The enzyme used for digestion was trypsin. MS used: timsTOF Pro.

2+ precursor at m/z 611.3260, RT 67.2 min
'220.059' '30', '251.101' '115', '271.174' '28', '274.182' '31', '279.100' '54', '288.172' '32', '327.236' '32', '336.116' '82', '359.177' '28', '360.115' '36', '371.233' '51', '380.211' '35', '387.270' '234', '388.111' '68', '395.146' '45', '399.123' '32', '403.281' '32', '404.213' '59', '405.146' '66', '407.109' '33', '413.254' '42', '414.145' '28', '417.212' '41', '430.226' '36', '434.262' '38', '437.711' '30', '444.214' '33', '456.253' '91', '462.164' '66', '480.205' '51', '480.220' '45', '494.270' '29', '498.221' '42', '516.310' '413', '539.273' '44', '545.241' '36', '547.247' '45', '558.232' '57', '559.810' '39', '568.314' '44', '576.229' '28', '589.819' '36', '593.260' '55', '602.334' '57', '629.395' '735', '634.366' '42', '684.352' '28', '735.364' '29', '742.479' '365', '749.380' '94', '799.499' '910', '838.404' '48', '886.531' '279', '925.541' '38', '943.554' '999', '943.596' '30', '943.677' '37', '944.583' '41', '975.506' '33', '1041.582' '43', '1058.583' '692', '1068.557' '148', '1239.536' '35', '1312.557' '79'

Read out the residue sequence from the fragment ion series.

The 2+ precursor at m/z 611.3260 corresponds to a neutral mass of 1220.637 Da.

y series, reading in from the C-terminus, initial value water plus a proton (19.018):
y? 387.270: +368.252 = a gap, not read here
y? 516.310: +129.040 = E
y? 629.395: +113.085 = L/I
y? 742.479: +113.084 = L/I
y? 799.499: +57.020 = G
y? 886.531: +87.032 = S
y? 943.554: +57.023 = G
y? 1058.583: +115.029 = D
Step from the final y ion to the whole peptide (MH+): 163.06 = Y

Take a proton (1.007) as the start and read the b series from the N-terminus:
b2 279.100: +278.093 = a gap consistent with D + Y, or F + M, or M + M(+15.99)
b3 336.116: +57.016 = G
b? 593.260: +257.144 = a gap consistent with E + K, or R + T

Together the steps give YDGSGLLE[368.252 Da], with each open stretch written as its mass. Mass does not tell L from I, so L stands for either.

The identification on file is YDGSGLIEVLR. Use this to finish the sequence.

368.252 = VLR (calculated 368.254)
Peptide mass: 1220.640 Da (calculated).

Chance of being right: 0.99
Fragment ions: 251.101 = a2 | 271.174 = y2-17 | 279.100 = b2 | 336.116 = b3 | 387.270 = y3 | 462.164 = b5-18 | 516.310 = y4 | 593.260 = b6 | 629.395 = y5 | 742.479 = y6 | 799.499 = y7 | 886.531 = y8 | 925.541 = y9-18 | 943.554 = y9 | 1058.583 = y10